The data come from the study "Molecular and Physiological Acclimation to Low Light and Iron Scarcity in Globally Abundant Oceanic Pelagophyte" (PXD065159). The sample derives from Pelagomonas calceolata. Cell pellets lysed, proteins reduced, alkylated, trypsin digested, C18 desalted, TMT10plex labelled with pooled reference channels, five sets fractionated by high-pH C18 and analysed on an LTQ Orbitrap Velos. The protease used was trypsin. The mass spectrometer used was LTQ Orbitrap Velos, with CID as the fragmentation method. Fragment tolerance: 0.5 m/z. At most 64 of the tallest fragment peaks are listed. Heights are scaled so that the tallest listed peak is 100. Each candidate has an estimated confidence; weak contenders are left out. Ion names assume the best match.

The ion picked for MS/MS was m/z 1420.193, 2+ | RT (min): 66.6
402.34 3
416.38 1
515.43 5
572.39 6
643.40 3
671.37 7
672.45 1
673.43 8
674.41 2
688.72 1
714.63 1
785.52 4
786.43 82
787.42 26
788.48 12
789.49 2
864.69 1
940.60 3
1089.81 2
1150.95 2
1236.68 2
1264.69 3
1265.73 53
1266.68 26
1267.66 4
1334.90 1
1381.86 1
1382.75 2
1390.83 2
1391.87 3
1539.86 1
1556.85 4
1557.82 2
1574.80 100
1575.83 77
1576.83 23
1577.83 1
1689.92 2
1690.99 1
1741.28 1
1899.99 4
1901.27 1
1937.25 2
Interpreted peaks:
416.38,y(4)+
673.43,y(6)+ +QE
788.48,y(7)+ +D
1236.68,y(10)+ +FWD
1390.83,y(12)+ +GP
1574.80,y(14)+ +PS
1689.92,y(15)+ +D
1899.99,y(17)+ +PI
402.34,b(2)+ +[TMT6plex]-GD
515.43,b(3)+ +I
572.39,b(4)+ +G
671.37,b(5)+ +V
786.43,b(6)+ +D
940.60,b(8)+ +PG
1265.73,b(11)+ +PID
1556.85,y(14)-H2O+
643.40,a(5)+
672.45,b(5)+ isotope
674.41,y(6)+ isotope
787.42,b(6)+ isotope
789.49,y(7)+ isotope
1266.68,b(11)+ isotope
1575.83,y(14)+ isotope
1690.99,y(15)+ isotope
Ranking:
1) [TMT6plex]-GDIGVDPGPIDPSGPFWDDQEGLAR [confident]
Modified residues: a TMT 6/10/11-plex tag on the N-terminus; Formula: C123[13C]4H188N31[15N]O42; Monoisotopic mass: 2838.3663 Da; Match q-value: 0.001; Residues whose order the peaks leave open: G1-D2, P7-G8, P9-I10, P12-S13, G14-P15, F16-D18, Q20-E21, G22-R25